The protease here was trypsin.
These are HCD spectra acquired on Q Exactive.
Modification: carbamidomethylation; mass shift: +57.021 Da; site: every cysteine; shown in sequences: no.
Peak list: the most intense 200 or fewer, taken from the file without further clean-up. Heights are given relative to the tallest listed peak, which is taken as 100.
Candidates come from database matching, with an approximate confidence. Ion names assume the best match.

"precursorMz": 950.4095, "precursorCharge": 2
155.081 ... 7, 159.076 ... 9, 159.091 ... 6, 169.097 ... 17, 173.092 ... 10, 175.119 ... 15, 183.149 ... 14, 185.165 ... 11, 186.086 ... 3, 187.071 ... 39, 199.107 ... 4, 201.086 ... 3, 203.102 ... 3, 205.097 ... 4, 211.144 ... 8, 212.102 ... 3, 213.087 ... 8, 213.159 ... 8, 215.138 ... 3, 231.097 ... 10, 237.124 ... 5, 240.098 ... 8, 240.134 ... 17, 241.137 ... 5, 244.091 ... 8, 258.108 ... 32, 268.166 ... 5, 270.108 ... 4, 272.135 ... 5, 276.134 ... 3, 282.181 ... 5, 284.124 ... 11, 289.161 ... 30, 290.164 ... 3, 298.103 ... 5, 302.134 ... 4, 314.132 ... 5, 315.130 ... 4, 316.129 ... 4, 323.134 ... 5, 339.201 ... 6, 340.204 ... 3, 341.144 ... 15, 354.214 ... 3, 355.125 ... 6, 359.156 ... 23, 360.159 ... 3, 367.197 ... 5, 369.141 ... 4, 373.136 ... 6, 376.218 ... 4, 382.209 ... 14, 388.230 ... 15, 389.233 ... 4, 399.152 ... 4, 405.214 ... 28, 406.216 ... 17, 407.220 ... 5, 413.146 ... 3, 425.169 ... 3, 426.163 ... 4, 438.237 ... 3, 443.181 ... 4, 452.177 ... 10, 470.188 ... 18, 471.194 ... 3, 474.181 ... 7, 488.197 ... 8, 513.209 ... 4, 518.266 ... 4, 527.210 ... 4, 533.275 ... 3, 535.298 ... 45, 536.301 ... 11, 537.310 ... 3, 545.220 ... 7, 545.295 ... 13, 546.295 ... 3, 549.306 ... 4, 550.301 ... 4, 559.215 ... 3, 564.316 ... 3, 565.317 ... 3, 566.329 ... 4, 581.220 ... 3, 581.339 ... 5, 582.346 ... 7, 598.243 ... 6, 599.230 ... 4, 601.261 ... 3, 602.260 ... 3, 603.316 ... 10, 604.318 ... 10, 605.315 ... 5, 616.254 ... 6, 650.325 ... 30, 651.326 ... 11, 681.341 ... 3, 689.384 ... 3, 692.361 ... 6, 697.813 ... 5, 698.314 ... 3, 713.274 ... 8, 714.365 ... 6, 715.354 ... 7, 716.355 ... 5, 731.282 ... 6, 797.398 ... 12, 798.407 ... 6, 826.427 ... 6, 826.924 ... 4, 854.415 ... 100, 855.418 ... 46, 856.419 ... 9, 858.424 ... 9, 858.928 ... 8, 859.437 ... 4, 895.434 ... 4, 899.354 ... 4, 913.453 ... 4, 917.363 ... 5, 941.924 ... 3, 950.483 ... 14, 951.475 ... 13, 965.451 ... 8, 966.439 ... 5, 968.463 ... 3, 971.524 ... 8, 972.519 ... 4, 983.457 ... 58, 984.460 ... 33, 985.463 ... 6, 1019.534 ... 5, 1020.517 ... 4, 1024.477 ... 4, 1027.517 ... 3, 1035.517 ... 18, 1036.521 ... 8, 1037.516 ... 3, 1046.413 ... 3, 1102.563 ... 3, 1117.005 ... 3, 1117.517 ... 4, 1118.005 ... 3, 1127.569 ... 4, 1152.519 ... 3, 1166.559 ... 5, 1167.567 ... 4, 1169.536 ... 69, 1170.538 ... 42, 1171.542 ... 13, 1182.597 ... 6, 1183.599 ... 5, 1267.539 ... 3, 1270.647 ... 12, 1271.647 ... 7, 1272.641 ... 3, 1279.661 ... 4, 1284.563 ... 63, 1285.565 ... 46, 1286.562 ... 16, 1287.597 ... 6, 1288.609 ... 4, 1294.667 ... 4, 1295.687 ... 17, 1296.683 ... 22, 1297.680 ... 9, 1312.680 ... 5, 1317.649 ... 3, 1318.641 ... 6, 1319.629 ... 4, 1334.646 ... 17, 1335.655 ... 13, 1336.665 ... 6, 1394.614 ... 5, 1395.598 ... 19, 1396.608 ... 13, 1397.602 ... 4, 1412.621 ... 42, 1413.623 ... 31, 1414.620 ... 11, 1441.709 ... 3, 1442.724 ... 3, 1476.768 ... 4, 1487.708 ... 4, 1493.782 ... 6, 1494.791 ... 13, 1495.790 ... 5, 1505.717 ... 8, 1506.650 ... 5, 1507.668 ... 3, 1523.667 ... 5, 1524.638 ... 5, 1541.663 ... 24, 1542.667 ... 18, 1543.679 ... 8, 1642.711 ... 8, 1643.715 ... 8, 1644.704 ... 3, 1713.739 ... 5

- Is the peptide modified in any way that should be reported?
  No reportable modification.

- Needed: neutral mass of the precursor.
  The value is 1898.804 Da, the product of (m/z − 1.00728) and 2.

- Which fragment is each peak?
    155.081 internal-AT-H2O
  159.076 a(2)
  159.091 immonium W
  173.092 internal-AT
  175.119 y(1)
  187.071 b(2)
  201.086 internal-EA
  203.102 internal-TE-CO
  205.097 internal-GF
  213.087 internal-TE-H2O
  231.097 internal-TE
  240.098 b(3)-H2O
  244.091 internal-QD
  258.108 b(3)
  272.135 y(2)-NH3
  284.124 internal-EAT-H2O
  289.161 y(2)
  290.164 y(2) isotope
  302.134 internal-EAT
  316.129 internal-WE
  341.144 b(4)-H2O
  355.125 internal-EQD-H2O
  359.156 b(4)
  360.159 b(4) isotope
  373.136 internal-EQD
  388.230 y(3)
  389.233 y(3) isotope
  470.188 b(5)-H2O
  471.194 b(5)-H2O isotope
  474.181 internal-TEQD
  488.197 b(5)
  518.266 y(4)-NH3
  535.298 y(4)
  536.301 y(4) isotope
  559.215 internal-EQDW
  598.243 b(6)-H2O
  599.230 b(6)-NH3
  616.254 b(6)
  650.325 y(5)
  651.326 y(5) isotope
  697.813 y(11)-H2O^2+
  698.314 y(11)-H2O^2+ isotope
  713.274 b(7)-H2O
  731.282 b(7)
  797.398 y(6)
  798.407 y(6) isotope
  854.415 y(7)
  855.418 y(7) isotope
  856.419 y(7) 2nd isotope
  899.354 b(8)-H2O
  917.363 b(8)
  965.451 y(8)-H2O
  966.439 y(8)-NH3
  983.457 y(8)
  984.460 y(8) isotope
  985.463 y(8) 2nd isotope
  1046.413 b(9)
  1152.519 y(9)-NH3
  1169.536 y(9)
  1170.538 y(9) isotope
  1171.542 y(9) 2nd isotope
  1267.539 y(10)-NH3
  1284.563 y(10)
  1285.565 y(10) isotope
  1286.562 y(10) 2nd isotope
  1394.614 y(11)-H2O
  1395.598 y(11)-NH3
  1396.608 y(11)-NH3 isotope
  1397.602 y(11)-NH3 2nd isotope
  1412.621 y(11)
  1413.623 y(11) isotope
  1414.620 y(11) 2nd isotope
  1524.638 y(12)-NH3
  1541.663 y(12)
  1542.667 y(12) isotope
  1543.679 y(12) 2nd isotope
  1642.711 y(13)
  1643.715 y(13) isotope
  1713.739 y(14)

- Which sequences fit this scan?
  GEATEQDWEGFDFVNR
Probability: 99%
Also possible: nothing close

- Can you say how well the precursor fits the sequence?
  Against the calculated m/z of 950.4108, the error is -1.4 ppm.